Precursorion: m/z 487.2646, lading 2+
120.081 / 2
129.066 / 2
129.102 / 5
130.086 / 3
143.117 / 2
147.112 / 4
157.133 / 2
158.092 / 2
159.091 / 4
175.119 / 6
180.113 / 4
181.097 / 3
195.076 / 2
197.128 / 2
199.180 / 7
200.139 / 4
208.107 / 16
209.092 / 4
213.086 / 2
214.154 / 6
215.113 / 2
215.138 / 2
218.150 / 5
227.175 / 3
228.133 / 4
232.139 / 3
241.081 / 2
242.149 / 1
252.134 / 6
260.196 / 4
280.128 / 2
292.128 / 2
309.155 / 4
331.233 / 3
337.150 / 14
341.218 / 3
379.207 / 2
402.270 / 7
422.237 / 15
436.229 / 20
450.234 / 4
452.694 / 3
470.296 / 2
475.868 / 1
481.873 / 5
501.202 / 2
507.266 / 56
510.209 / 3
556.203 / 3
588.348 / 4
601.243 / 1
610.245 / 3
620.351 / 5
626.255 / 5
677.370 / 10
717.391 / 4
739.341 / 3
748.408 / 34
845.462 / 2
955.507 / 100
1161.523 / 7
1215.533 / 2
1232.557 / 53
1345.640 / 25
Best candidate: QPAGIAGFGR
P(correct): 99%
Monoisotopic mass: 972.5141 Da | Precursor mass error: +0.5 ppm | Bonds covered: 9 of 9
Ions assigned: 120.081 imm(F) | 158.092 y_1-NH3 | 175.119 y_1 | 208.107 b_2-H2O | 209.092 b_2-NH3 | 215.113 y_2-NH3 | 232.139 y_2 | 242.149 internal AGI | 280.128 b_3-NH3 | 337.150 b_4-NH3 | 379.207 y_3 | 436.229 y_4 | 450.234 b_5-NH3 | 507.266 y_5 | 620.351 y_6 | 677.370 y_7 | 748.408 y_8 | 845.462 y_9

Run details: The biological material was derived from Arabidopsis thaliana. Recorded for this sample: strain: Col-0; extract: anti-YFP co-immunoprecipitate. Protease used: trypsin. Instrument for these spectra: Q Exactive. Note that fragments of known charge are reported as if singly charged.